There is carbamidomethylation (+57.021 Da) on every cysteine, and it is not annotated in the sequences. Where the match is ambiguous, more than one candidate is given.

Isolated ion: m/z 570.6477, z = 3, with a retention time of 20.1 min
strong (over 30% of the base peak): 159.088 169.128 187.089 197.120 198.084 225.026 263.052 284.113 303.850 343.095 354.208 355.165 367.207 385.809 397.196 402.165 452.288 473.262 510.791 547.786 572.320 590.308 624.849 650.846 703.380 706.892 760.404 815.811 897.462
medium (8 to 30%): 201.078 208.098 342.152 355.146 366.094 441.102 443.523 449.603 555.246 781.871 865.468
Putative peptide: TPVLAAFLHGISNNKK (90%)
Modifications: none | Elemental formula: C78H128N22O21 | Precursor error: -24.0 ppm | Matched intensity: 12% | Backbone bonds with an ion: 4 of 15 | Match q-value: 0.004 | Source protein: Vitellogenin-2 (VTG2, P02845) | Residues: 1377-1392 | Species: Gallus gallus | Order taken from the database: T1-V3, L4-L8, G10-I11, S12-K16
Peak assignments:
mz,ion
572.320,y5-H2O+
590.308,y5+
706.892,y13++
760.404,y7+
897.462,y8+

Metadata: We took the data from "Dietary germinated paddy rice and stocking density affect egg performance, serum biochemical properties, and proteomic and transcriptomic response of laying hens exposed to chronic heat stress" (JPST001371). Origin (species): Gallus gallus. Recorded for this sample: strain: Hy-line Brown; material: serum; heat stress: chronic cyclic 27-35 °C; method: nanoLC-MS/MS Q-TOF positive mode. Proteolysis was carried out with trypsin.